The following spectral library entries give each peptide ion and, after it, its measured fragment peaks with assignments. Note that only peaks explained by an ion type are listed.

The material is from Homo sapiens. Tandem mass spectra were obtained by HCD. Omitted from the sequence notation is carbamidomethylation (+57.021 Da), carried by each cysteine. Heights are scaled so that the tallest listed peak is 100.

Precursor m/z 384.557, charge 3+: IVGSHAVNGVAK
110.071 37 imm. H
129.102 100 y1-H2O
130.086 48 y1-NH3
147.113 58 y1
185.165 55 a2
200.140 18 y2-H2O
218.150 55 y2
264.110 12 int GSH-H2O
271.140 10 int VNG
282.120 22 int GSH
342.178 8 int AVNG
353.157 20 int GSHA
374.240 10 y4
398.227 65 y8(2+)
441.743 13 y9(2+)
470.254 29 y10(2+)
488.282 13 y5
519.788 17 y11(2+)
587.351 27 y6
658.389 42 y7
Certainty: firm

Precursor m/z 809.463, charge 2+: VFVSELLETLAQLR
120.081 26 imm. F
175.119 15 y1
187.107 6 int VS
217.081 7 int SE
219.149 65 a2
243.134 5 int EL
247.144 89 b2
271.177 3 y2-NH3
288.202 15 y2
298.139 13 int VSE-H2O
312.155 4 int SEL-H2O
316.148 9 int VSE
330.165 16 int SEL
334.175 4 int FVS
346.212 12 b3
399.235 3 y3-NH3
416.261 19 y3
429.233 10 int VSEL
433.243 3 b4
443.252 4 int SELL
463.218 10 int FVSE
470.270 3 y4-NH3
487.298 48 y4
534.293 3 a5
544.278 6 b5-H2O
562.284 9 b5
600.382 25 y5
647.380 4 a6
657.358 5 b6-H2O
675.368 9 b6
701.429 57 y6
770.440 2 b7-H2O
788.454 4 b7
812.464 7 y7-H2O
813.453 5 y7-NH3
830.471 97 y7
925.549 4 y8-H2O
943.556 100 y8
1000.524 4 b9-H2O
1056.640 58 y9
1185.681 22 y10
1254.704 5 y11-H2O
1272.715 73 y11
1353.779 3 y12-H2O
1371.781 30 y12
Certainty: firm

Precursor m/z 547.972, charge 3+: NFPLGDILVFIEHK
120.081 62 imm. F
129.102 3 y1-H2O
130.086 3 y1-NH3
147.113 3 y1
183.149 47 int PL-CO
211.144 16 int PL
234.124 100 a2
249.097 3 int EH-H2O
262.118 11 b2
266.160 12 y2-H2O
267.108 7 int EH
268.166 6 int PLG
284.171 24 y2
286.139 10 int LGD
337.187 8 y5(2+)
380.191 2 int IEH
383.191 39 int PLGD
395.203 10 y3-H2O
399.222 6 int LGDI
413.213 10 y3
460.935 3 y12(3+)
496.279 15 int PLGDI
526.299 16 y4
585.826 3 y10(2+)
609.363 12 int PLGDIL
642.374 3 y11(2+)
673.368 42 y5
690.897 18 y12(2+)
772.436 25 y6
885.521 19 y7
998.608 9 y8
1170.653 26 y10
1283.731 4 y11
Certainty: firm